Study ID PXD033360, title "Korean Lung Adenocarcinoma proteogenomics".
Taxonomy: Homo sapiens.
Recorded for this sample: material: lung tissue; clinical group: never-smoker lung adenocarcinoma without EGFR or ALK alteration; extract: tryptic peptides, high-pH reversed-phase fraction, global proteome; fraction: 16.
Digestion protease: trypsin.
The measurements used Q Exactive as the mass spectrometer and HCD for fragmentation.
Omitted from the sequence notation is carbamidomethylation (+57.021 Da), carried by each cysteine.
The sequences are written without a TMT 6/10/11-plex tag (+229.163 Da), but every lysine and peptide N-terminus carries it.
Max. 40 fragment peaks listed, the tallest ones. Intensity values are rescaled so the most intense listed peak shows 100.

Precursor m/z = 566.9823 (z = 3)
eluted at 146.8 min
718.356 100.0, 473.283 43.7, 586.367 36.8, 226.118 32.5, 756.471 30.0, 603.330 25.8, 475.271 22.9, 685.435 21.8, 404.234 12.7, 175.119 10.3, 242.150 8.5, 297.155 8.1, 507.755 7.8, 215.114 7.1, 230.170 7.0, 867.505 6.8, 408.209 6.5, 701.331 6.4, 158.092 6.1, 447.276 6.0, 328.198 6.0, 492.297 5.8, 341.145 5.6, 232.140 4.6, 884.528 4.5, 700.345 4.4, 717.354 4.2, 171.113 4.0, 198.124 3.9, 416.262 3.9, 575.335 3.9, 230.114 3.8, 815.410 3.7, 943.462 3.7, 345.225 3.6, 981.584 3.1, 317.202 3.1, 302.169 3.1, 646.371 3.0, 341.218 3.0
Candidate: SSAQDPQAVLGALGR (0.99)
Modified residues: only the fixed ones
Calculated mass: 1697.9263 Da
Error: -0.7 ppm
Explained intensity: 93%
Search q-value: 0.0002
Species: Homo sapiens
Stretches of unproven order: none
Peak identities:
* 175.12 = y1
* 232.14 = y2
* 345.23 = y3
* 416.26 = y4
* 473.28 = y5
* 586.37 = y6
* 685.44 = y7
* 756.47 = y8
* 884.53 = y9
* 981.58 = y10
* 317.20 = b1
* 404.23 = b2
* 475.27 = b3
* 603.33 = b4
* 718.36 = b5
* 815.41 = b6
* 943.46 = b7
* 158.09 = y1-NH3
* 215.11 = y2-NH3
* 328.20 = y3-NH3
* 867.51 = y9-NH3
* 700.35 = b5-H2O
* 701.33 = b5-NH3
* 447.28 = a3
* 575.34 = a4
* 171.11 = AV internal
* 198.12 = PQ-CO internal
* 226.12 = PQ internal
* 242.15 = LGA internal
* 297.16 = PQA internal
* 341.15 = QDP internal
* 341.22 = AVLG internal
* 230.17 = tag ion